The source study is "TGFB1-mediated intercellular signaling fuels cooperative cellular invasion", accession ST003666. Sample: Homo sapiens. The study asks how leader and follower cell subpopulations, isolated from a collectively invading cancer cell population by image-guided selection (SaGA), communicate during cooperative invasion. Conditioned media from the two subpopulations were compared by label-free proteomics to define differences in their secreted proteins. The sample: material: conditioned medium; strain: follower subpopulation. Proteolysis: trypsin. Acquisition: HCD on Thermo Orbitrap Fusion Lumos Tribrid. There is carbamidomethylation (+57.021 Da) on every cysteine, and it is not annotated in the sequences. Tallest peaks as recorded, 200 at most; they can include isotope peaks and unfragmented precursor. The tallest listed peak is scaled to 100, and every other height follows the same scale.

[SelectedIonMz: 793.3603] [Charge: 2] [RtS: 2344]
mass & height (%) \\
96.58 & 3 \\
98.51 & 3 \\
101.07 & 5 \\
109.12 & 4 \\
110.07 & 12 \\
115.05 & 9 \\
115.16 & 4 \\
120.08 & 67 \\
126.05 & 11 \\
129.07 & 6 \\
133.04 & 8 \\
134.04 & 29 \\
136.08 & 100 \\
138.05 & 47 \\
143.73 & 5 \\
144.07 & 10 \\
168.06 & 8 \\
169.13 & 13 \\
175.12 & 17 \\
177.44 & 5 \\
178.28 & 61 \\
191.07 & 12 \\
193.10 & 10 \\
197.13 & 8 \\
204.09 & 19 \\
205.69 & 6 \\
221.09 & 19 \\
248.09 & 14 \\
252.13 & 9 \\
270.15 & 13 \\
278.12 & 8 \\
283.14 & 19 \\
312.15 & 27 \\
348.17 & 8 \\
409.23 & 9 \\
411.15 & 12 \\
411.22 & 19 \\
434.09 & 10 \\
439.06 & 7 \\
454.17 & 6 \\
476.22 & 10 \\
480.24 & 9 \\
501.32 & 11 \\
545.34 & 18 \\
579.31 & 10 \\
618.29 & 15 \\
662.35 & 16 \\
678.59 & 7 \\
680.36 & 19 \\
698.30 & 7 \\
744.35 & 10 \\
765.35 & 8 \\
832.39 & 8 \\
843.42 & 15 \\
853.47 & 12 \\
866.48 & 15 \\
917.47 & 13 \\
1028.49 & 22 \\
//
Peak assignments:
  136.08 imm Y
  120.08 imm F
  134.04 y1
  312.15 internal PVD
  1028.49 b10
  411.22 b4
  680.36 b7
  221.09 internal YG
  662.35 b7-H2O
  843.42 b8
  618.29 internal PATYGQ
  248.09 y3
  169.13 a2
  270.15 internal PAT
  191.07 y2
  411.15 y4
  193.10 internal YG-CO
  579.31 b6
  480.24 internal PVDPA
  115.05 internal GG
  252.13 internal PAT-H2O
  197.13 b2
  278.12 internal YGG
  101.07 imm Q
Best candidate: VPVDPATYGQFYGGD (0.99)
Mass error: -2.3 ppm
Share of listed intensity explained: 54%
Cleavages seen: 10 of 14
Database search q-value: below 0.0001
Neutral mass: 1584.706 Da
Termini: one end was not made by the enzyme